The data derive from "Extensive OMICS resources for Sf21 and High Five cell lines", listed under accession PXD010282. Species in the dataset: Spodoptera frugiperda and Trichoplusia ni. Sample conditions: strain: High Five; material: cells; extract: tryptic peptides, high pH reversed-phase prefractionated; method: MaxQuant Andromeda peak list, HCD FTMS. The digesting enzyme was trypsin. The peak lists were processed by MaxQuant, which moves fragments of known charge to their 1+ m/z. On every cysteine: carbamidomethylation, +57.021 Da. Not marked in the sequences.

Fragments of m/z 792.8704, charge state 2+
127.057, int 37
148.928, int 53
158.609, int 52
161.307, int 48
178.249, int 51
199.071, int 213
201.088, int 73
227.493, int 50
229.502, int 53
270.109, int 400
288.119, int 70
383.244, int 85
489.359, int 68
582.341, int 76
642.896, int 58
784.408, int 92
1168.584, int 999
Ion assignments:
- 383.24: y3 +HVK
- 582.34: y5 +AQ
- 784.41: y7 +AM
- 1168.58: y11
- 288.12: b3 +DTA
- 199.07: b2-H2O
- 270.11: b3-H2O
- 201.09: internal AE
Assignment: DTAEPDTAAMAQHVK [probable]
Mods: none
Intensity explained: 81%
Bond coverage: 5 of 14
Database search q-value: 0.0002
Precursor neutral mass: 1583.726 Da